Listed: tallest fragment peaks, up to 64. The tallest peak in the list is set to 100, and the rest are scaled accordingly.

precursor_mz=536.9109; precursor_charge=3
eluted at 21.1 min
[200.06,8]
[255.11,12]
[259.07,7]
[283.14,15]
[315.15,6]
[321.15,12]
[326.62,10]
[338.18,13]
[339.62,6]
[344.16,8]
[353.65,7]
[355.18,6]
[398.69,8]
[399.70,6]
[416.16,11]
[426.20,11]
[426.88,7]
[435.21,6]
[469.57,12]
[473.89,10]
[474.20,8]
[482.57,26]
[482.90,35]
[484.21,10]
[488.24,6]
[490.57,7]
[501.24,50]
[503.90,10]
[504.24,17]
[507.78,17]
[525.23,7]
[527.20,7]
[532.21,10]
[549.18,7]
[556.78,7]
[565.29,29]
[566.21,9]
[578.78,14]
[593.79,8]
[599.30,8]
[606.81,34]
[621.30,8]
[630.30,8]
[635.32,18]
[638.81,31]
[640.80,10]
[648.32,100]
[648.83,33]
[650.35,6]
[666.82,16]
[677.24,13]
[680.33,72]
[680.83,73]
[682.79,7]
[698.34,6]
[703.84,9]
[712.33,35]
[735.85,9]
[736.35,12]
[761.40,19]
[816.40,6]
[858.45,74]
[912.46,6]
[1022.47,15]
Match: GQM(+15.99)M(+15.99)DRPIFYYR (0.99)
PTMs: oxidation on M3 and oxidation on M4; Molecular formula: C71H105N19O20S2; Calculated mass: 1607.7225 Da; Precursor mass error: -7.2 ppm; Intensity explained: 55%; Bond coverage: 9 of 11; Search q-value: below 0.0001; Protein match: N-acetylgalactosamine-6-sulfatase (Galns, Q571E4); Residues: 373-384; Organism: Mus musculus
Peak annotations:
[200.06,8] (unassigned)
[255.11,12] (unassigned)
[259.07,7] (unassigned)
[283.14,15] (unassigned)
[315.15,6] (unassigned)
[321.15,12] (y2-NH3)
[326.62,10] (unassigned)
[338.18,13] (y2)
[339.62,6] (unassigned)
[344.16,8] (unassigned)
[353.65,7] (unassigned)
[355.18,6] (unassigned)
[398.69,8] (unassigned)
[399.70,6] (unassigned)
[416.16,11] (b7-NH3 2+)
[426.20,11] (unassigned)
[426.88,7] (unassigned)
[435.21,6] (unassigned)
[469.57,12] (unassigned)
[473.89,10] (unassigned)
[474.20,8] (FYY internal)
[482.57,26] (unassigned)
[482.90,35] (unassigned)
[484.21,10] (unassigned)
[488.24,6] (unassigned)
[490.57,7] (unassigned)
[501.24,50] (y3)
[503.90,10] (unassigned)
[504.24,17] (unassigned)
[507.78,17] (y7 2+)
[525.23,7] (unassigned)
[527.20,7] (unassigned)
[532.21,10] (unassigned)
[549.18,7] (unassigned)
[556.78,7] (y8-NH3 2+)
[565.29,29] (y8 2+)
[566.21,9] (M(+15.99)M(+15.99)DR internal)
[578.78,14] (unassigned)
[593.79,8] (unassigned)
[599.30,8] (unassigned)
[606.81,34] (y9-CH4SO 2+)
[621.30,8] (unassigned)
[630.30,8] (y9-NH3 2+)
[635.32,18] (unassigned)
[638.81,31] (y9 2+)
[640.80,10] (unassigned)
[648.32,100] (y4)
[648.83,33] (unassigned)
[650.35,6] (unassigned)
[666.82,16] (unassigned)
[677.24,13] (unassigned)
[680.33,72] (y10-CH4SO 2+)
[680.83,73] (y10-CH4SO 2+ M+1)
[682.79,7] (unassigned)
[698.34,6] (unassigned)
[703.84,9] (unassigned)
[712.33,35] (y10 2+)
[735.85,9] (unassigned)
[736.35,12] (unassigned)
[761.40,19] (y5)
[816.40,6] (unassigned)
[858.45,74] (y6)
[912.46,6] (unassigned)
[1022.47,15] (unassigned)

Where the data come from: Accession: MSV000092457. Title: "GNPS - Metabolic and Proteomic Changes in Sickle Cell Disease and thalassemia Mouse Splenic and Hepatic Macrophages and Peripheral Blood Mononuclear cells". The sample derives from Mus musculus. The digesting enzyme was trypsin. Source instrument: timsTOF Pro 2.